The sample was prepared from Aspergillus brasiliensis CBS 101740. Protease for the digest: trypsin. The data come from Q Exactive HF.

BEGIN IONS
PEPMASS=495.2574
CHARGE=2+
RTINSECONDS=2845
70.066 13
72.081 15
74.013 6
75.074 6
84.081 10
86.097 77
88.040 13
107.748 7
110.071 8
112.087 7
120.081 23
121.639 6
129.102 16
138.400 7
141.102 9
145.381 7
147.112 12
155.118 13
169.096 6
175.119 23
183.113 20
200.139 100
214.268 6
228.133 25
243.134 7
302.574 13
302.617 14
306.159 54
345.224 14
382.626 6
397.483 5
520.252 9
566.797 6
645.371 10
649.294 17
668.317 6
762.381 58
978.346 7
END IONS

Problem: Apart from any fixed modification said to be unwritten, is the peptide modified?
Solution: No modification to report.

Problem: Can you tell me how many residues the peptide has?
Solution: The peptide is 8 residues long.

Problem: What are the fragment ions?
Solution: y_1 at 175.119, y_2 at 306.159, y_4 at 520.252, y_5 at 649.294, y_6 at 762.381, b_2 at 228.133, a_2 at 200.139, int(LE) at 243.134, immonium V at 72.081, immonium L/I at 86.097, immonium D at 88.040, immonium R-NH3 at 112.087

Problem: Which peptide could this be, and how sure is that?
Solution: NILEVDMR
Confidence in the match: 99%

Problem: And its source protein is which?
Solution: Hyaluronan/mRNA-binding protein domain-containing protein (ASPBRDRAFT_51804, A0A1L9UWQ5), residues 235 to 242.